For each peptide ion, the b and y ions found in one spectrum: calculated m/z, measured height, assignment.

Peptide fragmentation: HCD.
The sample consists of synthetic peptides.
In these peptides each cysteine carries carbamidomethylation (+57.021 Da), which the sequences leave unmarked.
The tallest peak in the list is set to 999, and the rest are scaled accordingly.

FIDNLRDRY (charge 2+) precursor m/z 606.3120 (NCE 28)
338.182 333 y2
418.722 999 y6^2
515.775 166 b8^2
874.442 333 b7

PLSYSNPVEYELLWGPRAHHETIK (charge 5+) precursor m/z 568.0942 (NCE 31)
147.113 140 y1
211.144 140 b2
260.197 60 y2
298.176 90 b3
314.177 60 y5^2
361.245 90 y3
444.570 70 y11^3
461.239 90 b4
482.265 60 y12^3
490.287 60 y4
519.960 40 y13^3
544.802 150 y9^2
548.271 70 b5
562.974 30 y14^3
573.312 589 y10^2
627.346 50 y5
660.343 20 y16^3
662.314 779 b6
666.352 999 y11^2
693.365 20 y17^3
722.894 519 y12^2
725.716 30 y18^3
759.367 20 b7
764.405 20 y6
779.436 440 y13^2
835.442 90 y7
843.957 320 y14^2
858.436 20 b8
925.489 140 y15^2
990.010 60 y16^2
1039.545 20 y17^2
1145.617 30 y10

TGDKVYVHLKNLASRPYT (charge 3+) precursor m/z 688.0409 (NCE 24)
120.066 46 y1
159.076 77 b2
274.103 123 b3
380.182 138 y3
402.198 184 b4
450.732 630 b8^2
501.267 246 b5
507.274 369 b9^2
525.291 369 y9^2
536.283 46 y4
571.322 999 b10^2
581.833 261 y10^2
623.315 230 y5
628.343 307 b11^2
650.362 261 y11^2
664.330 92 b6
684.885 492 b12^2
694.352 507 y6
699.896 138 y12^2
720.404 261 b13^2
763.398 169 b7
763.920 15 b14^2
781.428 446 y13^2
807.436 230 y7
830.962 400 y14^2
841.970 123 b15^2
895.010 77 y15^2
900.457 154 b8
921.479 676 y8
952.523 77 y16^2
972.029 15 b17^2
981.034 31 y17^2
1013.541 169 b9
1049.574 200 y9
1162.658 61 y10

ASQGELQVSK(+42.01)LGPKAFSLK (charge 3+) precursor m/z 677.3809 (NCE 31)
147.113 170 y1
159.076 130 b2
260.197 80 y2
287.135 20 b3
344.156 70 b4
347.229 110 y3
424.255 90 y8^2
473.199 30 b5
480.797 50 y9^2
494.297 50 y4
565.334 80 y5
565.850 100 y10^2
609.366 569 y11^2
658.900 679 y12^2
722.930 549 y13^2
779.472 579 y14^2
790.482 200 y7
843.993 200 y15^2
847.504 629 y8
872.504 999 y16^2
936.533 80 y17^2
960.588 330 y9
1130.693 100 y10
1217.725 440 y11
1316.794 200 y12
1444.852 20 y13

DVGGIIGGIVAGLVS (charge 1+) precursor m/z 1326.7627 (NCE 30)
205.118 50 y2
215.103 30 b2
272.124 40 b3
329.146 410 b4
442.230 909 b5
446.261 40 y5
545.329 30 y6
555.314 529 b6
612.335 320 b7
669.357 999 b8
782.441 889 b9
881.509 340 b10
885.540 40 y10
952.546 210 b11
1009.568 270 b12
1122.652 130 b13

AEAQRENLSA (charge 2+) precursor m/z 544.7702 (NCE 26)
177.087 999 y2
201.087 639 b2
272.124 100 b3
290.171 80 y3
400.183 410 b4
404.214 20 y4
444.730 90 y8^2
456.730 669 b8^2
500.246 480 b9^2
509.252 40 y9^2
556.284 90 b5
685.326 110 b6
689.358 120 y6
799.369 619 b7
817.416 150 y7
888.453 589 y8
912.453 849 b8
999.485 50 b9
1017.496 20 y9

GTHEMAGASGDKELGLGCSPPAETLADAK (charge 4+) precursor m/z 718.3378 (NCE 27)
147.113 36 y1
218.150 107 y2
296.135 18 b3
404.214 18 y4
421.677 18 b9^2
425.178 54 b4
458.243 71 y9^2
506.769 999 y10^2
537.919 36 b17^3
550.285 71 y11^2
556.218 54 b5
618.346 54 y6
627.255 54 b6
636.270 54 b13^2
684.277 36 b7
692.812 54 b14^2
721.322 250 b15^2
747.388 54 y7
755.314 89 b8
777.865 196 b16^2
785.351 18 b24^3
800.406 18 y16^2
806.375 161 b17^2
818.425 71 y8
842.346 54 b9
886.391 107 b18^2
915.478 446 y9
929.907 214 b19^2
1012.531 357 y10
1099.563 71 y11

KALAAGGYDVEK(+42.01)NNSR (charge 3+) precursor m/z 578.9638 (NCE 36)
175.119 120 y1
200.139 40 b2
262.151 160 y2
313.223 90 b3
330.675 90 y5^2
376.194 190 y3
384.261 160 b4
444.730 10 y7^2
455.298 200 b5
490.237 719 y4
512.319 90 b6
569.341 320 b7
660.342 939 y5
732.404 150 b8
789.385 999 y6
847.431 869 b9
888.453 230 y7
946.499 120 b10
1003.480 110 y8
1075.542 60 b11

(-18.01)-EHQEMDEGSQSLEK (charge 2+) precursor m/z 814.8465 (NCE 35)
147.113 180 y1
249.098 999 b2
276.155 190 y2
377.157 799 b3
389.239 110 y3
476.271 250 y4
506.199 699 b4
513.185 20 b9^2
604.330 60 y5
620.730 20 b11^2
637.240 120 b5
691.362 90 y6
748.384 200 y7
752.267 220 b6
877.426 180 y8
881.309 100 b7
938.331 70 b8
992.453 220 y9
1025.363 40 b9
1123.494 190 y10
1153.422 30 b10
1240.453 30 b11
1252.536 170 y11
1380.595 40 y12

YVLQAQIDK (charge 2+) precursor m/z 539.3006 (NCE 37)
147.113 200 y1
262.140 559 y2
263.139 999 b2
375.224 480 y3
376.223 80 b3
503.282 200 y4
574.320 719 y5
575.319 160 b5
702.378 280 y6
703.377 80 b6
815.462 719 y7
816.461 200 b7
914.531 120 y8

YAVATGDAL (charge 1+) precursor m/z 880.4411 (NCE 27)
203.139 40 y2
235.108 350 b2
318.166 20 y3
334.176 659 b3
375.187 50 y4
405.213 460 b4
476.235 999 y5
506.261 370 b5
547.272 809 y6
563.282 150 b6
646.341 340 y7
678.309 649 b7
717.378 20 y8
749.346 659 b8